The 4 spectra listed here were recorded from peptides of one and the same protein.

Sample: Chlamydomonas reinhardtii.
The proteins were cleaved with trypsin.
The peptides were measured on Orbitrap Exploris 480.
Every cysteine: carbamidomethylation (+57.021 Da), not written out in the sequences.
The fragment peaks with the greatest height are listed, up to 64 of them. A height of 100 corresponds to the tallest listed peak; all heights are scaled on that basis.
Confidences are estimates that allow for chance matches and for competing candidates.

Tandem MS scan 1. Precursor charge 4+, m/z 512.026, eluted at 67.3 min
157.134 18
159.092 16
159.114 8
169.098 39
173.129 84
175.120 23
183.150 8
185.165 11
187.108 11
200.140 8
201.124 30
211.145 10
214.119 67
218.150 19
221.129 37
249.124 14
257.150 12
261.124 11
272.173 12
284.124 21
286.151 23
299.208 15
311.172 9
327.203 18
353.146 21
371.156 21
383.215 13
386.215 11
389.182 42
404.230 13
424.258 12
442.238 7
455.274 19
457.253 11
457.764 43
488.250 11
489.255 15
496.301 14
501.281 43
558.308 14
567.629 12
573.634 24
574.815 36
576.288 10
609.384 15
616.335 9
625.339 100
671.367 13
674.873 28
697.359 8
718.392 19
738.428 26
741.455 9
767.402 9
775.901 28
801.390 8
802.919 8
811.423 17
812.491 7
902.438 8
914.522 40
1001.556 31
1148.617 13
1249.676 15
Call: AAALPADSVTFSPKWAKER
Posterior probability: 99%
Other possibilities: n/a
Interpreted peaks:
157.134 18 ?
159.092 16 imm W
159.114 8 internal SV-CO
169.098 39 internal PA
173.129 84 internal VT-CO
175.120 23 y1
183.150 8 internal LP-CO
185.165 11 ?
187.108 11 internal SV
200.140 8 internal AK
201.124 30 internal VT
211.145 10 internal LP
214.119 67 b3
218.150 19 ?
221.129 37 internal TF-CO
249.124 14 internal TF
257.150 12 ?
261.124 11 ?
272.173 12 ?
284.124 21 internal PAD
286.151 23 y2-H2O
299.208 15 a4
311.172 9 ?
327.203 18 b4
353.146 21 ?
371.156 21 internal PADS
383.215 13 ?
386.215 11 ?
389.182 42 ?
404.230 13 ?
424.258 12 b5
442.238 7 ?
455.274 19 ?
457.253 11 ?
457.764 43 y7²⁺
488.250 11 ?
489.255 15 ?
496.301 14 ?
501.281 43 y8²⁺
558.308 14 ?
567.629 12 ?
573.634 24 y15³⁺
574.815 36 y9²⁺
576.288 10 ?
609.384 15 ?
616.335 9 y10-H2O²⁺
625.339 100 y10²⁺
671.367 13 y5-H2O
674.873 28 y11²⁺
697.359 8 b8
718.392 19 y12²⁺
738.428 26 ?
741.455 9 ?
767.402 9 ?
775.901 28 y13²⁺
801.390 8 ?
802.919 8 ?
811.423 17 y14²⁺
812.491 7 ?
902.438 8 ?
914.522 40 y7
1001.556 31 y8
1148.617 13 y9
1249.676 15 y10

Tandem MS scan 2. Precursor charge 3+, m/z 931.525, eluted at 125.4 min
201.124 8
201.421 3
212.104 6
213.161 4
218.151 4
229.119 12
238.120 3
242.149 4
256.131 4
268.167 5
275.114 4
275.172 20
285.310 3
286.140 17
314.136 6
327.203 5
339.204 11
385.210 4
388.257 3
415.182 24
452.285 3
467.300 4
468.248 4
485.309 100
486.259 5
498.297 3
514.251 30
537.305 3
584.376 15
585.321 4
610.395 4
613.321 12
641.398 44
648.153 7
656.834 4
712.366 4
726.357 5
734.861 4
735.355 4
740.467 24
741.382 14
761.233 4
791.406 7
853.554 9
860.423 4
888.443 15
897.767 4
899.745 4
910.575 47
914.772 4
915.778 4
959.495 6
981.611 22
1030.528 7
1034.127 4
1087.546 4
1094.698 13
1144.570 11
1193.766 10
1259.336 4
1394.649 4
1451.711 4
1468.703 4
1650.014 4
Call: DLGEVVGAFAANPASSLVLAGLVGVPLGAK
Posterior probability: 99%
Other possibilities: n/a
Interpreted peaks:
201.124 8 a2
201.421 3 ?
212.104 6 internal NP
213.161 4 internal LV
218.151 4 y2
229.119 12 b2
238.120 3 internal PAS-H2O
242.149 4 internal LAG
256.131 4 internal PAS
268.167 5 internal PLG
275.114 4 ?
275.172 20 y3
285.310 3 ?
286.140 17 b3
314.136 6 ?
327.203 5 internal VVGA
339.204 11 internal PLGA
385.210 4 internal GEVV
388.257 3 y4
415.182 24 b4
452.285 3 ?
467.300 4 ?
468.248 4 ?
485.309 100 y5
486.259 5 a5
498.297 3 ?
514.251 30 b5
537.305 3 ?
584.376 15 y6
585.321 4 ?
610.395 4 ?
613.321 12 b6
641.398 44 y7
648.153 7 ?
656.834 4 ?
712.366 4 ?
726.357 5 ?
734.861 4 ?
735.355 4 ?
740.467 24 y8
741.382 14 b8
761.233 4 ?
791.406 7 ?
853.554 9 y9
860.423 4 ?
888.443 15 b9
897.767 4 ?
899.745 4 ?
910.575 47 y10
914.772 4 ?
915.778 4 ?
959.495 6 b10
981.611 22 y11
1030.528 7 b11
1034.127 4 ?
1087.546 4 ?
1094.698 13 y12
1144.570 11 b12
1193.766 10 y13
1259.336 4 ?
1394.649 4 ?
1451.711 4 ?
1468.703 4 b16-H2O
1650.014 4 ?

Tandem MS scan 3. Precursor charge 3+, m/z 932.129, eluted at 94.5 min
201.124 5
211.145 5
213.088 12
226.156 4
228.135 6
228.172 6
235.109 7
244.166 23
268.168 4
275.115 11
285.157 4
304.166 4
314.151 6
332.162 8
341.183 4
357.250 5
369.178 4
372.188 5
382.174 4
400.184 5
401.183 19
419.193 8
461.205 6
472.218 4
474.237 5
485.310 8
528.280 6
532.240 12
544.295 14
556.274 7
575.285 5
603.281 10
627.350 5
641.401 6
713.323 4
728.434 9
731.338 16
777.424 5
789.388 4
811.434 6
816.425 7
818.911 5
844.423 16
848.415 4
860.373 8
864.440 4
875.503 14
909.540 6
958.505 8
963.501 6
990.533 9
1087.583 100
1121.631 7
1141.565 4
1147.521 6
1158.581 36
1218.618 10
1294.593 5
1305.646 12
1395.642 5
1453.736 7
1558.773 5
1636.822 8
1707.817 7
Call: VKPGSSAPSFEAPSFSMPDFSGVQLPK
Posterior probability: 99%
Other possibilities: n/a
Interpreted peaks:
201.124 5 ?
211.145 5 b2-NH3
213.088 12 internal PD
226.156 4 y2-H2O
228.135 6 internal VQ
228.172 6 b2
235.109 7 internal SF
244.166 23 y2
268.168 4 ?
275.115 11 ?
285.157 4 internal GVQ
304.166 4 ?
314.151 6 internal PSF-H2O
332.162 8 internal PSF
341.183 4 ?
357.250 5 y3
369.178 4 ?
372.188 5 internal SGVQ
382.174 4 ?
400.184 5 internal PGSSA
401.183 19 ?
419.193 8 internal PSFS
461.205 6 internal PSFE
472.218 4 ?
474.237 5 ?
485.310 8 y4
528.280 6 ?
532.240 12 internal PSFEA
544.295 14 y10²⁺
556.274 7 ?
575.285 5 ?
603.281 10 internal PDFSGV
627.350 5 b7
641.401 6 y6
713.323 4 ?
728.434 9 y7
731.338 16 ?
777.424 5 ?
789.388 4 ?
811.434 6 b9
816.425 7 ?
818.911 5 y15²⁺
844.423 16 ?
848.415 4 ?
860.373 8 ?
864.440 4 ?
875.503 14 y8
909.540 6 ?
958.505 8 b10
963.501 6 ?
990.533 9 y9
1087.583 100 y10
1121.631 7 ?
1141.565 4 b12-NH3
1147.521 6 ?
1158.581 36 b12
1218.618 10 y11
1294.593 5 ?
1305.646 12 y12
1395.642 5 ?
1453.736 7 ?
1558.773 5 b16-H2O
1636.822 8 y15
1707.817 7 b17

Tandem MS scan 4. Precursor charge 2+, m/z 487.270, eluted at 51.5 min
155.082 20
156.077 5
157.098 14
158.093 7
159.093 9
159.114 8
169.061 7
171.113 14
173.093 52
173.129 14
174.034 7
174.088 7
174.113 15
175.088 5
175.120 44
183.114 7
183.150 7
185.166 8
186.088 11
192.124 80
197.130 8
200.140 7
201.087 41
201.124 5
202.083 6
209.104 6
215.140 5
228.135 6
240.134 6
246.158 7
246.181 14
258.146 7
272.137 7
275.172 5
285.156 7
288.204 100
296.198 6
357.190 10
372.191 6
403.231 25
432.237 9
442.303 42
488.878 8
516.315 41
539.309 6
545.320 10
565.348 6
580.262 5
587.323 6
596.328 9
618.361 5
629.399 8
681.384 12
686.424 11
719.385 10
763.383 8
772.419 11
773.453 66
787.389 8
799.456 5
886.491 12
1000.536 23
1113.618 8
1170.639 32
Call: AESGILDLR
Posterior probability: 99%
Other possibilities: n/a
Interpreted peaks:
155.082 20 ?
156.077 5 ?
157.098 14 ?
158.093 7 y1-NH3
159.093 9 ?
159.114 8 ?
169.061 7 ?
171.113 14 internal GI
173.093 52 a2
173.129 14 ?
174.034 7 ?
174.088 7 ?
174.113 15 ?
175.088 5 ?
175.120 44 y1
183.114 7 ?
183.150 7 ?
185.166 8 ?
186.088 11 ?
192.124 80 ?
197.130 8 ?
200.140 7 ?
201.087 41 b2
201.124 5 ?
202.083 6 ?
209.104 6 ?
215.140 5 ?
228.135 6 ?
240.134 6 internal SGI-H2O
246.158 7 ?
246.181 14 ?
258.146 7 internal SGI
272.137 7 ?
275.172 5 ?
285.156 7 ?
288.204 100 y2
296.198 6 ?
357.190 10 ?
372.191 6 ?
403.231 25 y3
432.237 9 ?
442.303 42 ?
488.878 8 ?
516.315 41 y4
539.309 6 ?
545.320 10 ?
565.348 6 ?
580.262 5 ?
587.323 6 ?
596.328 9 ?
618.361 5 ?
629.399 8 y5
681.384 12 ?
686.424 11 y6
719.385 10 ?
763.383 8 ?
772.419 11 ?
773.453 66 y7
787.389 8 ?
799.456 5 ?
886.491 12 ?
1000.536 23 ?
1113.618 8 ?
1170.639 32 ?

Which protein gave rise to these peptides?
Rhodanese domain-containing protein (CHLRE_05g247450v5, A0A2K3DS48).

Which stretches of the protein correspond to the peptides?
VKPGSSAPSFEAPSFSMPDFSGVQLPK (198-224), DLGEVVGAFAANPASSLVLAGLVGVPLGAK (412-441), AESGILDLR (480-488), AAALPADSVTFSPKWAKER (495-513).

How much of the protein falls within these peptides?
85 of 891 residues (10%).